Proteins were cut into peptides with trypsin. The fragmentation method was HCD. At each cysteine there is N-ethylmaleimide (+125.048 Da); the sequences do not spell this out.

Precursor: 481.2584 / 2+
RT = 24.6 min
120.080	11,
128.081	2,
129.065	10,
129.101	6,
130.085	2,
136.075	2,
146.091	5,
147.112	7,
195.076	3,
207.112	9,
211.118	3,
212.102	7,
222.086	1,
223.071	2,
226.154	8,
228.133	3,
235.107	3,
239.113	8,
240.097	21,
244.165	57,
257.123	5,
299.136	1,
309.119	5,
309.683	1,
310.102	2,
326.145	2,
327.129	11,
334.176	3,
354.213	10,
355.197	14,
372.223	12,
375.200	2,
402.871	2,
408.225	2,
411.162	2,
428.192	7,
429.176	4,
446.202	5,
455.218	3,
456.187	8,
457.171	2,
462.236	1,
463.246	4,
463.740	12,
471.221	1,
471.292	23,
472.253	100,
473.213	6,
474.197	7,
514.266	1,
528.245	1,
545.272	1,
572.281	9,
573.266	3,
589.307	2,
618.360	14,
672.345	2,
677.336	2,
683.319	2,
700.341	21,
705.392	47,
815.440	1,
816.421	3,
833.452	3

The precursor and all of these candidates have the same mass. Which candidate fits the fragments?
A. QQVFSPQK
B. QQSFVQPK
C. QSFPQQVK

Answer: B
How many b and y ions does each candidate match? 5 for A, 9 for B and 2 for C.

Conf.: secure, 99%
Fragment matches:
imm F	120.080
y1-H2O	129.101
y1-NH3	130.085
y1	147.112
internal SF-CO	207.112
y2-H2O	226.154
internal VQ	228.133
internal SF	235.107
b2-H2O	239.113
b2-NH3	240.097
y2	244.165
b2	257.123
y5(2+)	309.683
b3-H2O	326.145
b3-NH3	327.129
internal SFV	334.176
y3-H2O	354.213
y3-NH3	355.197
y3	372.223
internal FVQ	375.200
y7-H2O(2+)	408.225
internal QSFV	462.236
y4	471.292
parent-H2O(2+)	472.253
b4-H2O	473.213
b4-NH3	474.197
b5-H2O	572.281
b5-NH3	573.266
y5	618.360
b6-H2O	700.341
y6	705.392
y7-H2O	815.440
y7-NH3	816.421
y7	833.452